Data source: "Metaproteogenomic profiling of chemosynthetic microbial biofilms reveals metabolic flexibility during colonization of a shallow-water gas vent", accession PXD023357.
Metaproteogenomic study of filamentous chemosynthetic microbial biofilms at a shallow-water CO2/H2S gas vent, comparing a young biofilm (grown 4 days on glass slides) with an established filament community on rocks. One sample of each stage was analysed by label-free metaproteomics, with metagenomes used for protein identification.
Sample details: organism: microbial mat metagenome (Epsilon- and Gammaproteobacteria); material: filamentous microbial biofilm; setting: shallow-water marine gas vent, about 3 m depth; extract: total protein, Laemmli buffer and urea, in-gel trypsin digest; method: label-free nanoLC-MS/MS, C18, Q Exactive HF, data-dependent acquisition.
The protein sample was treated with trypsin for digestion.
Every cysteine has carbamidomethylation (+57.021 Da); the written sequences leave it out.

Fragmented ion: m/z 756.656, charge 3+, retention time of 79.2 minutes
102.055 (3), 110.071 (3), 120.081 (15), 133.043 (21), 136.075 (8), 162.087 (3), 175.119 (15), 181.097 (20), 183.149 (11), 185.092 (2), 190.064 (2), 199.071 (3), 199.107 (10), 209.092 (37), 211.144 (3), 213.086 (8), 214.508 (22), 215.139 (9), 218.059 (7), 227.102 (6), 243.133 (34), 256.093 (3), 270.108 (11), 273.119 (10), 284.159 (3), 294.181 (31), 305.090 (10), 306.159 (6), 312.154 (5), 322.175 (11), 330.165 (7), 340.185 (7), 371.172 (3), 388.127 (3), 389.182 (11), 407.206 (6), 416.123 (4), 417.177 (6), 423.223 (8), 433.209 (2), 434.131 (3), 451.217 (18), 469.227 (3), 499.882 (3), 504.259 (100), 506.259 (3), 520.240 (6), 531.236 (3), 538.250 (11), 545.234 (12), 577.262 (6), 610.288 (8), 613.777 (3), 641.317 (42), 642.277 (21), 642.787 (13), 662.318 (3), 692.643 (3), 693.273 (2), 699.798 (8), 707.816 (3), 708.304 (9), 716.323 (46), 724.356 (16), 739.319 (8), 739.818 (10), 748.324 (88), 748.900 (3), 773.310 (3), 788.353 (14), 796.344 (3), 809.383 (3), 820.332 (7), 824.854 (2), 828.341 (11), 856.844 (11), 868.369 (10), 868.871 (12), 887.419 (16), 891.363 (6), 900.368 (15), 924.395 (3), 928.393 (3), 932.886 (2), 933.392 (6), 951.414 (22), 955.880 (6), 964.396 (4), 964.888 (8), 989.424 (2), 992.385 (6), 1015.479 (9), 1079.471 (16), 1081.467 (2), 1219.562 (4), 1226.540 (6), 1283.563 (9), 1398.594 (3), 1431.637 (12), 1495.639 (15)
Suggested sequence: EPIESGCPDGFQYM(ox)HPTMR
Assignment confidence: almost certain, 99%
Elemental formula: C96H142N26O32S3 | Cleavages seen: 17 of 18 | Stretches of unproven order: E1-P2
Fragment assignments:
| m/z | ion |
|---|---|
| 504.26 | y4 |
| 748.32 | y12++ |
| 716.32 | y12-CH4SO++ |
| 641.32 | y5 |
| 209.09 | b2-H2O |
| 243.13 | internal-IE |
| 951.41 | y7 |
| 133.04 | imm. C(cam) |
| 451.22 | b4-H2O |
| 724.36 | y6-CH4SO |
| 887.42 | y7-CH4SO |
| 1079.47 | y8 |
| 900.37 | y15++ |
| 1495.64 | y12 |
| 175.12 | y1 |
| 120.08 | imm. F |
| 788.35 | y6 |
| 1431.64 | y12-CH4SO |
| 545.23 | internal-PDGFQ |
| 868.87 | y15-CH4SO++ M+1 |
| 183.15 | internal-PI-CO |
| 322.18 | b3-H2O |
| 270.11 | internal-PDG |
| 828.34 | y13++ |
| 538.25 | b5-H2O |
| 856.84 | y14++ |
| 199.11 | a2 |
| 868.37 | y15-CH4SO++ |
| 305.09 | internal-SGC |
| 739.82 | y12-NH3++ |
| 1283.56 | y10 |
| 1015.48 | y8-CH4SO |
| 215.14 | internal-IE-CO |
| 213.09 | internal-PD |
| 964.89 | y16++ |
| 699.80 | y11++ |
| 739.32 | y12-H2O++ |
| 136.08 | imm. Y |
| 340.19 | b3 |
| 330.17 | internal-IES |
| 218.06 | internal-GC |
| 955.88 | y16-H2O++ |
| 306.16 | y2 |
| 1226.54 | y9 |
| 227.10 | b2 |
| 891.36 | y15-H2O++ |
| 407.21 | y3 |
| 417.18 | internal-PDGF |
| 312.15 | y5-H2O++ |
| 1219.56 | y10-CH4SO |
| 531.24 | y8-H2O++ |
| 110.07 | imm. H |
| 773.31 | b7 |
| 102.06 | a1 |
| 211.14 | internal-PI |
| 796.34 | y13-CH4SO++ |
| 469.23 | b4 |
| 613.78 | y9++ |
| 434.13 | internal-ESGC |
| 1398.59 | y11 |
| 824.85 | y14-CH4SO++ |
| 190.06 | internal-GC-CO |
| 185.09 | internal-PD-CO |
| 932.89 | y16-CH4SO++ |